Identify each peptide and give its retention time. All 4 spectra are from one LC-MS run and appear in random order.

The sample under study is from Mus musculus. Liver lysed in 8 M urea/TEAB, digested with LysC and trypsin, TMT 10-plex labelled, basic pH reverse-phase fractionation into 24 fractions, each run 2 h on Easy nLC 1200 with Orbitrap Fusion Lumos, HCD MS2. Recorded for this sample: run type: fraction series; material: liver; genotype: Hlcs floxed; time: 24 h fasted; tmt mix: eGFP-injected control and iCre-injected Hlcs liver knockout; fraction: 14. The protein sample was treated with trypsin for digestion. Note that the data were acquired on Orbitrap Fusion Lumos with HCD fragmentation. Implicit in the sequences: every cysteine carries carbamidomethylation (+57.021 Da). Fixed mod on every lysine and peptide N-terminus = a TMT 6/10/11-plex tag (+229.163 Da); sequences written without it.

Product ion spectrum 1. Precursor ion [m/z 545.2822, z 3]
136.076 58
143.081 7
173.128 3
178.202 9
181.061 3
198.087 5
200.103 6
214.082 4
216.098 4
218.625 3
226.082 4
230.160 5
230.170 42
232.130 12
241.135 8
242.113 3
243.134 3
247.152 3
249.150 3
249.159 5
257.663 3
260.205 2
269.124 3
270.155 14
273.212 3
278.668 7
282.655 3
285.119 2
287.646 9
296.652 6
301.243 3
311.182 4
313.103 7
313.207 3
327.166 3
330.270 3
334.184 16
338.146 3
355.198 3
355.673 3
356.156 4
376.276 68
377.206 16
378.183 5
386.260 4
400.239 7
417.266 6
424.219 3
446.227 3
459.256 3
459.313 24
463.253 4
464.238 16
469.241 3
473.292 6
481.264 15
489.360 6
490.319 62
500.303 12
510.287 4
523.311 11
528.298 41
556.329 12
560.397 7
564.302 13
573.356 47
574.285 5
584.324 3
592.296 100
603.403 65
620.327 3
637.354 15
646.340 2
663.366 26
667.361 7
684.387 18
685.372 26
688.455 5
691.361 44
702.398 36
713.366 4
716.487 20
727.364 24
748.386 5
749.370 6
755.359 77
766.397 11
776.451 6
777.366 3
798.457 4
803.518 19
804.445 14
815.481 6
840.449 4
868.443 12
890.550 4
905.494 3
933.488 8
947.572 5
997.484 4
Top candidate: M[Oxidation]SQYLENM[Oxidation]K (prob. 99%)
Fragment ions: b3 at 592.296 | b4 at 755.359 | y1 at 376.276 | imm. Y at 136.076 | y3-CH4SO at 573.356 | b4-CH4SO at 691.361 | intact tag at 230.170 | b3-CH4SO at 528.298 | y4-CH4SO at 702.398 | a4 at 727.364 | y2-CH4SO at 459.313 | b1 at 377.206 | b2 at 464.238 | y3 at 637.354 | b5-CH4SO at 804.445 | a3 at 564.302 | b5 at 868.443 | y2 at 523.311 | y4 at 766.397 | b6-CH4SO at 933.488 | b2-CH4SO at 400.239 | y4-NH3 at 749.370 | y5-CH4SO at 815.481 | b3-H2O at 574.285 | y4-H2O at 748.386 | b6 at 997.484 | a5 at 840.449 | y3-NH3 at 620.327 | b2-H2O at 446.227
Retention time: 36.5 min

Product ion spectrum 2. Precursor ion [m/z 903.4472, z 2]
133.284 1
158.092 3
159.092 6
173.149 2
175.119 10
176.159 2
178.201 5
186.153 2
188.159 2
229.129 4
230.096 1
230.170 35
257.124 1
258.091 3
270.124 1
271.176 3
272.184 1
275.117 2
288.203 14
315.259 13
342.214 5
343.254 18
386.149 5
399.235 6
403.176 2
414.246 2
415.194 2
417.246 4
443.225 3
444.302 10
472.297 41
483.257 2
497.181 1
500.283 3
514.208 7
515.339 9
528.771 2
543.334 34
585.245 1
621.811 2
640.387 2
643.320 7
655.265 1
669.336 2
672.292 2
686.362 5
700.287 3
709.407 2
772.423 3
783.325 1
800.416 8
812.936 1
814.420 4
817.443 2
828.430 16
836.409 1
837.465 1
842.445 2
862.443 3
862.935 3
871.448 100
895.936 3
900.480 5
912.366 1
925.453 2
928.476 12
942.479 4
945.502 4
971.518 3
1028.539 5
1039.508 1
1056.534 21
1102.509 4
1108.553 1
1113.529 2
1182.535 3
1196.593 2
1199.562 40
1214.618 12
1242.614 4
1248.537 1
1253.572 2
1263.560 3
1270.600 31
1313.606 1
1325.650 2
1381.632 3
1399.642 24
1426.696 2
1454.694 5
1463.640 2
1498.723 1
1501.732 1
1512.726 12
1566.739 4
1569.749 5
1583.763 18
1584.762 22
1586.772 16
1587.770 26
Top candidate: LEAPCQQWM[Oxidation]ELR (prob. 99%)
Fragment ions: parent-CH4SO^2+ at 871.448 | b2 at 472.297 | y9-CH4SO at 1199.562 | intact tag at 230.170 | b3 at 543.334 | y10-CH4SO at 1270.600 | y11-CH4SO at 1399.642 | b7 at 1056.534 | b1 at 343.254 | y2 at 288.203 | a1 at 315.259 | b6 at 928.476 | a8 at 1214.618 | y1 at 175.119 | a2 at 444.302 | a3 at 515.339 | b5 at 800.416 | internal PCQQ at 514.208 | imm. W at 159.092 | y3-H2O at 399.235 | internal PCQ at 386.149 | a7 at 1028.539 | b10-CH4SO at 1454.694 | a6 at 900.480 | y5-CH4SO at 686.362 | y8-CH4SO at 1102.509 | b8 at 1242.614 | y3 at 417.246 | y6-CH4SO at 814.420 | y7-CH4SO at 942.479 | y2-NH3 at 271.176 | y4-CH4SO at 500.283 | internal PCQQW at 700.287 | y9 at 1263.560 | a5 at 772.423 | y1-NH3 at 158.092 | b9-CH4SO at 1325.650 | b4 at 640.387 | y11 at 1463.640 | b7-NH3 at 1039.508
Retention time: 58.8 min

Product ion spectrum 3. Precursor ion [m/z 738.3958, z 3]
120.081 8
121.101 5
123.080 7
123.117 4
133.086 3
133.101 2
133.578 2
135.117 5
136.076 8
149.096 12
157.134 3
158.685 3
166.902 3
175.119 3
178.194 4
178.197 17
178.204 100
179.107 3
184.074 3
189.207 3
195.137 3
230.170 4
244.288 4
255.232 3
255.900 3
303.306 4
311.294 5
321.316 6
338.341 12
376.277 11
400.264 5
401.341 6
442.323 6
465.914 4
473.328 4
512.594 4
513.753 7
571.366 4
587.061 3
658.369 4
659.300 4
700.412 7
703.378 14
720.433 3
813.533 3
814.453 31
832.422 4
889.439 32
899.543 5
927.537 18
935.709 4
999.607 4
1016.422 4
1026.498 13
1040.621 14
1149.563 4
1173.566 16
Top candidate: LVEENLLFHGEASEQLR (prob. 99%)
Fragment ions: y8 at 889.439 | b5 at 814.453 | b6 at 927.537 | y10 at 1173.566 | b7 at 1040.621 | y6 at 703.378 | y9 at 1026.498 | imm. F at 120.081 | y9^2+ at 513.753 | b4 at 700.412 | b2 at 442.323 | a6 at 899.543 | b3 at 571.366 | y7 at 832.422 | intact tag at 230.170 | y1 at 175.119
Retention time: 87.6 min

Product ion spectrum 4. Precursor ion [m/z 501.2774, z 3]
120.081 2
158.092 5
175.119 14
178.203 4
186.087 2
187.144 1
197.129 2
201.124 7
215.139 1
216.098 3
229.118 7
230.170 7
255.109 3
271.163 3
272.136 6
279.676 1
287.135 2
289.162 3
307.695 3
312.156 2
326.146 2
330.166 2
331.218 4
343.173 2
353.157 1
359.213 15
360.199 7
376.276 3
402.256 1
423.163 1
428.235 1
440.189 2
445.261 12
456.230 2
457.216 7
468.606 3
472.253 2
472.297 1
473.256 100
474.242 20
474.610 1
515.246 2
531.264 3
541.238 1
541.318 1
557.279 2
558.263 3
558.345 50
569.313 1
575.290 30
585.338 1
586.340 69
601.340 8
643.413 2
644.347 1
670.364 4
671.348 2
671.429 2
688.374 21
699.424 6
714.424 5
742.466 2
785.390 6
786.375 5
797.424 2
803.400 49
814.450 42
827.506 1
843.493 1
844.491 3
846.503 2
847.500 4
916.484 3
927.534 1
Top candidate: ENIIDLTNANR (prob. 99%)
Fragment ions: b2 at 473.256 | b3 at 586.340 | a3 at 558.345 | y7 at 803.400 | b5 at 814.450 | y5 at 575.290 | y6 at 688.374 | y4 at 474.242 | b1 at 359.213 | y1 at 175.119 | a2 at 445.261 | internal ID-CO at 201.124 | intact tag at 230.170 | y3 at 360.199 | internal ID at 229.118 | y4-NH3 at 457.216 | y2-NH3 at 272.136 | b4 at 699.424 | y7-H2O at 785.390 | y7-NH3 at 786.375 | y1-NH3 at 158.092 | y6-H2O at 670.364 | a1 at 331.218 | y8 at 916.484 | y2 at 289.162 | internal TN at 216.098 | y5-NH3 at 558.263 | y3-NH3 at 343.173 | internal NA at 186.087 | b5-NH3 at 797.424 | internal DLT-H2O at 312.156 | internal DLT at 330.166 | internal TNA at 287.135 | internal LT-H2O at 197.129 | a4 at 671.429 | y6-NH3 at 671.348 | y5-H2O at 557.279 | b2-NH3 at 456.230 | b6 at 927.534 | b3-NH3 at 569.313 | internal LT at 215.139 | internal LT-CO at 187.144
Retention time: 56.3 min